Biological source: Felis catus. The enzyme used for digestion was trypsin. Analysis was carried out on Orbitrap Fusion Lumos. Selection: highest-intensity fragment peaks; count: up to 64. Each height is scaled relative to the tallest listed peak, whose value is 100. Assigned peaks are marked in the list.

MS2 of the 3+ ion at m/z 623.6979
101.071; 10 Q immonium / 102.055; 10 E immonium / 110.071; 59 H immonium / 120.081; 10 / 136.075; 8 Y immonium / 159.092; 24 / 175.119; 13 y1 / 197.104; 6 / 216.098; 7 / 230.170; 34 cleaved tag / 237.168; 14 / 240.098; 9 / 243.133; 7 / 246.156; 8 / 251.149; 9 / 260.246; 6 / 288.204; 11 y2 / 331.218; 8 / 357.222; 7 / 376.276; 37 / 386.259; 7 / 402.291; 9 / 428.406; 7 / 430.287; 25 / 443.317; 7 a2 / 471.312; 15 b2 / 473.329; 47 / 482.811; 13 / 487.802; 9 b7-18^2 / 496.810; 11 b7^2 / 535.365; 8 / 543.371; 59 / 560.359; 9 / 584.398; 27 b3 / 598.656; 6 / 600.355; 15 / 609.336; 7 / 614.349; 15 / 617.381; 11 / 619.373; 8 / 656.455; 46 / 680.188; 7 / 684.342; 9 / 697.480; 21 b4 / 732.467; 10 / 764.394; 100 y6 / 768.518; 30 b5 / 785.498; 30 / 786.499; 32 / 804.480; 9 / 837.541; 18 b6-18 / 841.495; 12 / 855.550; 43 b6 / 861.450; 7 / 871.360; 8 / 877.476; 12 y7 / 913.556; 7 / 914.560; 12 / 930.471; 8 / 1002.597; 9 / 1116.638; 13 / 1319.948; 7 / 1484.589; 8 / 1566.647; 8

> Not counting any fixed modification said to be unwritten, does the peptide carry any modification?
Yes, it bears a TMT 6/10/11-plex tag on the N-terminus.

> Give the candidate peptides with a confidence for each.
- [+229.1629]-QILIASHLPSYELR 0.99

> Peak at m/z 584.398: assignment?
Ion b3 is the peak at m/z 584.398: the first 3 residues (QIL), charge 1+.

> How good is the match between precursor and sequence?
-0.2 ppm, based on a calculated m/z of 623.6980.

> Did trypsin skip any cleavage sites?
It has none.